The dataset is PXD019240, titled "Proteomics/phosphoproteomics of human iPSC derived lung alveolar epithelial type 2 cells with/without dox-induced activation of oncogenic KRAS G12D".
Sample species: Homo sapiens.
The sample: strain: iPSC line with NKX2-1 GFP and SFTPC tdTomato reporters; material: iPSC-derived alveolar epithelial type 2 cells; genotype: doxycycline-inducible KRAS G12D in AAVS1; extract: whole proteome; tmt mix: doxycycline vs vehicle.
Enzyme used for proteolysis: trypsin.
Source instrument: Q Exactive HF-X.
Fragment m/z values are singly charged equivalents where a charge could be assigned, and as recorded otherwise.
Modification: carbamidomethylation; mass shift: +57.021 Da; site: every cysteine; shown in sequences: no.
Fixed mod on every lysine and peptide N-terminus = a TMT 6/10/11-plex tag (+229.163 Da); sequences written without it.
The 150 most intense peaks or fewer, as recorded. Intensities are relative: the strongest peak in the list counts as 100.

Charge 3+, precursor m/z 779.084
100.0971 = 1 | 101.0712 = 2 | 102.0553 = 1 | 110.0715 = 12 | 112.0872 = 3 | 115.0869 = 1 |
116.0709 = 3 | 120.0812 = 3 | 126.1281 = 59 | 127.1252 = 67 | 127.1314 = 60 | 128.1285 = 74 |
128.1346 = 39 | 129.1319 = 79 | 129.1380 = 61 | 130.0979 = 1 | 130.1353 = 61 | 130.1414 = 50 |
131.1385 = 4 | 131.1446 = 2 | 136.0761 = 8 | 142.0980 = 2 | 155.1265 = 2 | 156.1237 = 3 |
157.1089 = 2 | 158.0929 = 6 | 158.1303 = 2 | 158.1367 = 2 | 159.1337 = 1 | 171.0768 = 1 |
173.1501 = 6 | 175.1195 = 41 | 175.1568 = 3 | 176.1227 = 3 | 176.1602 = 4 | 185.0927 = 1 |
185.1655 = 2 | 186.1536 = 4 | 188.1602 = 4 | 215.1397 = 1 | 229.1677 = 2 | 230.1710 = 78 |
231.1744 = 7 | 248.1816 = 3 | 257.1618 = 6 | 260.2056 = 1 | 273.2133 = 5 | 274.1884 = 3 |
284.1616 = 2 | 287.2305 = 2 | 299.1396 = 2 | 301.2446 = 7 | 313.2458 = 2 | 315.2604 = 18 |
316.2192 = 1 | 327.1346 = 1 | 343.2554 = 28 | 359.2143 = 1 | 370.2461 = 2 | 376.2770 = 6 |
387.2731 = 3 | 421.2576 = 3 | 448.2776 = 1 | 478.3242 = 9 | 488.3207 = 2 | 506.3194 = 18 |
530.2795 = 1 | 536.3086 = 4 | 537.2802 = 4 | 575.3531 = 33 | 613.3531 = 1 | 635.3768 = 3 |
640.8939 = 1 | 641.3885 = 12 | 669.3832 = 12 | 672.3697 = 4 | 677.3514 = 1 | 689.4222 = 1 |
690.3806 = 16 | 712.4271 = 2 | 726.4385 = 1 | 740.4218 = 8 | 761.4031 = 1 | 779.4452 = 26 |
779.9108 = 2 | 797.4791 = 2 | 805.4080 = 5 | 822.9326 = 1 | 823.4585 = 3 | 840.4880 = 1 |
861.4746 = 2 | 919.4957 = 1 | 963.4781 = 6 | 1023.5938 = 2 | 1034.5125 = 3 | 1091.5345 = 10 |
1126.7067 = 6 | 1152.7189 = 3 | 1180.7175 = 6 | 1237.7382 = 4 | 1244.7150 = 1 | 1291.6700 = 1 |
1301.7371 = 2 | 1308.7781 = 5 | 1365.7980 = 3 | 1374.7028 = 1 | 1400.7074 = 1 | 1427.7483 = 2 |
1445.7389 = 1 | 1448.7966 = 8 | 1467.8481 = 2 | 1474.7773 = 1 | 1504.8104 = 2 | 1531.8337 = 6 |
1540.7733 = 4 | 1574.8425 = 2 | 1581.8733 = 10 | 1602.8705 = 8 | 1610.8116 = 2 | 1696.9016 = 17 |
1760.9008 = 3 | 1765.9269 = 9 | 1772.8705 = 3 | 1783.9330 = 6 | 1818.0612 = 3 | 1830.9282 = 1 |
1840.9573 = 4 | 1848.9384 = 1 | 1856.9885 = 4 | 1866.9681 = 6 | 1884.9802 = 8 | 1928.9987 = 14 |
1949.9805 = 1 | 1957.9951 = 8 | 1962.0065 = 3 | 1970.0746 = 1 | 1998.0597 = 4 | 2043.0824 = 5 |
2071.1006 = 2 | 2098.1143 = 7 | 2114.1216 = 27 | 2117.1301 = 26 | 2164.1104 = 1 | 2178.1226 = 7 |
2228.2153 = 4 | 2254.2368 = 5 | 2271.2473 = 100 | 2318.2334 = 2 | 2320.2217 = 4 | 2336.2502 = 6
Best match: LYYAM[Oxidation]KGAGTDDSTLVR - 0.99
PTMs: oxidation on M5
Molecular formula: C97[13C]8H169N23[15N]2O32S
Calculated mass: 2334.2295 Da
Explained intensity: 71%
Protein's organism: Homo sapiens
Measured neutral mass: 2334.230 Da
Residues the ladder does not order: G9-T10
Assigned peaks: 112.0872 [imm. R-NH3], 126.1281 [tag reporter], 127.1252 [tag reporter], 127.1314 [tag reporter], 128.1285 [tag reporter], 128.1346 [tag reporter], 129.1319 [tag reporter], 129.1380 [tag reporter], 130.1353 [tag reporter], 130.1414 [tag reporter], 131.1385 [tag reporter], 131.1446 [tag reporter], 136.0761 [imm. Y], 157.1089 [y1-H2O], 158.0929 [y1-NH3], 175.1195 [y1], 176.1227 [y1 13C], 230.1710 [whole tag], 231.1744 [whole tag 13C], 257.1618 [y2-NH3], 274.1884 [y2], 315.2604 [a1], 343.2554 [b1], 370.2461 [y3-NH3], 387.2731 [y3], 478.3242 [a2], 488.3207 [y4], 506.3194 [b2], 575.3531 [y5], 641.3885 [a3], 669.3832 [b3], 672.3697 [y6-H2O], 690.3806 [y6], 712.4271 [a4], 740.4218 [b4], 805.4080 [y7], 823.4585 [b5-CH4SO], 963.4781 [y9], 1034.5125 [y10], 1091.5345 [y11], 1180.7175 [b6-CH4SO], 1237.7382 [b7-CH4SO], 1244.7150 [b6], 1301.7371 [b7], 1308.7781 [b8-CH4SO], 1365.7980 [b9-CH4SO], 1448.7966 [y12], 1531.8337 [y13-CH4SO], 1581.8733 [b11-CH4SO], 1602.8705 [y14-CH4SO], 1696.9016 [b12-CH4SO], 1760.9008 [b12], 1765.9269 [y15-CH4SO], 1783.9330 [b13-CH4SO], 1884.9802 [b14-CH4SO], 1928.9987 [y16-CH4SO], 1998.0597 [b15-CH4SO]